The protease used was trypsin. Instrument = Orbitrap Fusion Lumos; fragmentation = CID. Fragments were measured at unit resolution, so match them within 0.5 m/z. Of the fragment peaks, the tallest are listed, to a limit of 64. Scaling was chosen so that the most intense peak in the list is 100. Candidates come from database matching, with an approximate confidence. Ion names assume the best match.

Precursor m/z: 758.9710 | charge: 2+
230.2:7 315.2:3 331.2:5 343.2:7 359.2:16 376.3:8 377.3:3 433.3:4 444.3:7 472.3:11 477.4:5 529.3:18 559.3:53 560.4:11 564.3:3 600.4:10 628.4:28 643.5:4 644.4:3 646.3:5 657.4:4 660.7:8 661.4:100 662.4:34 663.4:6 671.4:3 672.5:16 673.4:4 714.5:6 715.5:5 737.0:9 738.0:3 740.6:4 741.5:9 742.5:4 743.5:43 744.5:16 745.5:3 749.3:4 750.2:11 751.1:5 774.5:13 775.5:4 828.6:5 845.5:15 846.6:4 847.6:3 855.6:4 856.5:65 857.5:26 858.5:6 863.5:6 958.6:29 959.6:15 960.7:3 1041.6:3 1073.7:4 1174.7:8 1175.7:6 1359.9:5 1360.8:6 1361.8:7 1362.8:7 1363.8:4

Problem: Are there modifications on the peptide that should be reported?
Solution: Yes, this peptide carries a TMT 6/10/11-plex tag on the N-terminus and a TMT 6/10/11-plex tag on K10.

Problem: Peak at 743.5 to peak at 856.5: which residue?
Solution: The residue matching the gap of 113.0 is leucine or isoleucine (L/I), residue mass 113.1.

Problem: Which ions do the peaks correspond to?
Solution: y1 +K[TMT6plex] 376.3, y2 +T 477.4, y3 +S 564.3, y4 +P 661.4, y5 +I 774.5, y6 +A 845.5, y7 +L 958.6, y8 +D 1073.7, y9 +T 1174.7, b1 +[TMT6plex]-L 343.2, b2 +T 444.3, b3 +D 559.3, b4 +L 672.5, b5 +A 743.5, b6 +I 856.5, y1-NH3 359.2, y4-H2O 643.5, a1 315.2, p-H2O^2+ 750.2, b3 isotope 560.4, y4 isotope 662.4, b4 isotope 673.4, b5 isotope 744.5, y5 isotope 775.5, y6 isotope 846.6, b6 isotope 857.5, y7 isotope 959.6, y9 isotope 1175.7

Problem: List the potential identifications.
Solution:
- [TMT6plex]-LTDLAIPSTK[TMT6plex] - 99%

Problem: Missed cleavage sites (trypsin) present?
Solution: No, none.

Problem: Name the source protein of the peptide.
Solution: Iron-regulated ABC transporter permease protein SufD (Synpcc7942_1737, Q31MF2), residues 50 to 59; the same sequence is also encoded elsewhere (other genes: 1).

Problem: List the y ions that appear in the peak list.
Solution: y1, y2, y3, y4, y5, y6, y7, y8 and y9.